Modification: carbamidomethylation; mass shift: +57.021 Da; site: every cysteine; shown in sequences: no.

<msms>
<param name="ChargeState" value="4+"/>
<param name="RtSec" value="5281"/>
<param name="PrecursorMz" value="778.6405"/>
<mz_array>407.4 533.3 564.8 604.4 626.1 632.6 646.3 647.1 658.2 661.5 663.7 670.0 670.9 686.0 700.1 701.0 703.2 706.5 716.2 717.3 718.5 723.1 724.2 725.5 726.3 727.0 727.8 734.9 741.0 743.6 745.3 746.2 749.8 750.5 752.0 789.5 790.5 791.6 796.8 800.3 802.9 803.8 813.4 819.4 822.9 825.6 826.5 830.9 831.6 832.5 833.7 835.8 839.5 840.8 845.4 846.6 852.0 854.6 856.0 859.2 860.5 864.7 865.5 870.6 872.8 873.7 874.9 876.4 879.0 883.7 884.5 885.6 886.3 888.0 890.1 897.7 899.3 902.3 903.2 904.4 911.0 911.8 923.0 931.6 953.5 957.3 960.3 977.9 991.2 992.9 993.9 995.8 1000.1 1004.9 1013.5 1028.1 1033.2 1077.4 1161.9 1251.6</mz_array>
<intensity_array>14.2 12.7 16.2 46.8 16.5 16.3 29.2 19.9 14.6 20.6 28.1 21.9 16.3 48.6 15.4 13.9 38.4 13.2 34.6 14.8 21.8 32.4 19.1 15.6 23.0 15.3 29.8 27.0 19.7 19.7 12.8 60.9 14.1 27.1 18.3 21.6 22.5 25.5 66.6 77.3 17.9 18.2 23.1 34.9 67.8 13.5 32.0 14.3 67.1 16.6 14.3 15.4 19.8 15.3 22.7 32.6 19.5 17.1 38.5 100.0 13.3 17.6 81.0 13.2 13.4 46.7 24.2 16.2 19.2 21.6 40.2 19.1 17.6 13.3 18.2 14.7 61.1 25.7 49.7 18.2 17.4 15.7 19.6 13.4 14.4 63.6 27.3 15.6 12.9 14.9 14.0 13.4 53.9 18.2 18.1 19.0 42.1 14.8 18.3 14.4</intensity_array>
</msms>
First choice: DQYLHRFPAYLQQLSMESN[Deamidated]GKAITRSG (85%)
Modifications: deamidation on N19; Calculated monoisotopic mass: 3110.5244 Da; Error: +2.7 ppm; Backbone bonds with an ion: 14 of 26; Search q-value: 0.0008; Species: Schizosaccharomyces pombe; Precursor neutral mass: 3110.533 Da; Residues whose order the peaks leave open: D1-H5, A9-Y10, M16-S18, G20-K21, I23-G27
Annotated peaks: {"533.3": "y5", "604.4": "y6", "646.3": "b10^2", "670.0": "y13^2", "686.0": "y19^3", "703.2": "b11^2", "726.3": "y14^2", "789.5": "y8", "790.5": "y15^2", "813.4": "b6", "819.4": "y22^3", "854.6": "y16^2", "904.4": "y9", "911.0": "y17^2", "960.3": "b7", "1028.1": "y19^2", "1161.9": "b19^2", "1251.6": "y12"}

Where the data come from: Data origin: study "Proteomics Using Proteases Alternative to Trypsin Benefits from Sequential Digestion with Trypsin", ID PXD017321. The biological material was derived from Schizosaccharomyces pombe OY26. The sample: strain: oy26; material: whole cell lysate; extract: in-gel digest with AspN. Proteolysis was carried out with Asp-N. Measured on LTQ Orbitrap Elite (CID). Expect fragment mass errors of up to 0.5 m/z.